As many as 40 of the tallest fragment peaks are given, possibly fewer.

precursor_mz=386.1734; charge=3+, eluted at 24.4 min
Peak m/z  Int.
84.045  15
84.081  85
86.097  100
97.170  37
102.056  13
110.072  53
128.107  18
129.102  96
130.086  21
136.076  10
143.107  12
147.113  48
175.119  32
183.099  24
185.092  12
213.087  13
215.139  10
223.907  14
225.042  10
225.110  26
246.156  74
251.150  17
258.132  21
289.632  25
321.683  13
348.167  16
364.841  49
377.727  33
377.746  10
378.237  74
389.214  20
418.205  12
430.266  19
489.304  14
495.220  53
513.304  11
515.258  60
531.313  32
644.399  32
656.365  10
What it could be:
1. HLDEM(ox)PGDAR: 99%
Formula: C46H73N15O18S
Theoretical neutral mass: 1155.4979 Da
Mass error: +0.4 ppm
Explained intensity: 41%
Bond coverage: 6 of 9
Precursor neutral mass: 1155.498 Da
Interpreted peaks: {"L/I immonium": 86.097, "y2": 246.156, "y5": 515.258, "H immonium": 110.072, "b4": 495.220, "precursor-CH4SO+++": 364.841, "y1": 175.119, "y5++": 258.132, "b2": 251.150, "b3-H2O": 348.167, "E-H2O immonium": 84.045, "E immonium": 102.056, "y4": 418.205}

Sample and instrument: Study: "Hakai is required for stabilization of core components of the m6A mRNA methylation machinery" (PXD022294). Organism(s): Drosophila melanogaster. Sample details: strain: S2R+; material: cells; genotype: control knockdown (lacZ dsRNA). Proteolysis was carried out with trypsin. Mass spectrometer: Q Exactive Plus. Fragmentation method: HCD.